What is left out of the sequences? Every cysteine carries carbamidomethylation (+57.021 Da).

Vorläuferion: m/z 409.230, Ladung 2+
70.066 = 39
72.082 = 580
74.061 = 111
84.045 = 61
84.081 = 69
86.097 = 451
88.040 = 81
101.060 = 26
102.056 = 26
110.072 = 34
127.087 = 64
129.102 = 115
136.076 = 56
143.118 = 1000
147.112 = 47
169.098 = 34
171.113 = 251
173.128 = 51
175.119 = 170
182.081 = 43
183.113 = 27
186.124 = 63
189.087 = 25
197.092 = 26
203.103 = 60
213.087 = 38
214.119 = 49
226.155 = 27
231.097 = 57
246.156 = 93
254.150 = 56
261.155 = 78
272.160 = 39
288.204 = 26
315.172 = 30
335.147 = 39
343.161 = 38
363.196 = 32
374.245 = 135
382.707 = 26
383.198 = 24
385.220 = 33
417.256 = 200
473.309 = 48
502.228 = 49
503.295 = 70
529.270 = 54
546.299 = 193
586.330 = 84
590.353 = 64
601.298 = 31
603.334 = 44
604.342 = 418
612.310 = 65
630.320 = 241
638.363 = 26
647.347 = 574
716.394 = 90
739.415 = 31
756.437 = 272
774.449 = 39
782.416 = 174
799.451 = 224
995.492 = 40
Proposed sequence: GLTEK[Carbamyl]AR (prob. 0.90)
Chemical formula: C33H60N12O12 | Bonds covered: 5 of 6 | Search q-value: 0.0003 | From protein: Aconitate hydratase B (acnB, Q9I2V5) | Species: Pseudomonas aeruginosa | Measured neutral mass: 816.445 Da
Peak annotations: Imm-T at 74.061; Imm-E-H2O at 84.045; Imm-L/I at 86.097; Imm-E at 102.056; a2 at 143.118; b2 at 171.113; y1 at 175.119; TE-CO internal at 203.103; TE-H2O internal at 213.087; TE internal at 231.097; y2 at 246.156; b3-H2O at 254.150; b3 at 272.160; y5-H2O++ at 315.172; y3 at 417.256; y4-NH3 at 529.270; y4 at 546.299; y5-NH3 at 630.320; y5 at 647.347

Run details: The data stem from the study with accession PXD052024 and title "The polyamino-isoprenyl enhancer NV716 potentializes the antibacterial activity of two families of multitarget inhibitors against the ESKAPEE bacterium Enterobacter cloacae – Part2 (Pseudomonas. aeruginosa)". Biological source: Pseudomonas aeruginosa BWHPSA046. Sample details: strain: PAO1; material: total cell lysate; extract: streptavidin enrichment of desthiobiotin-clicked proteins. The sample was digested using trypsin. Instrument = Q Exactive Plus. Charge deconvolution was applied to those fragments whose charge was readable.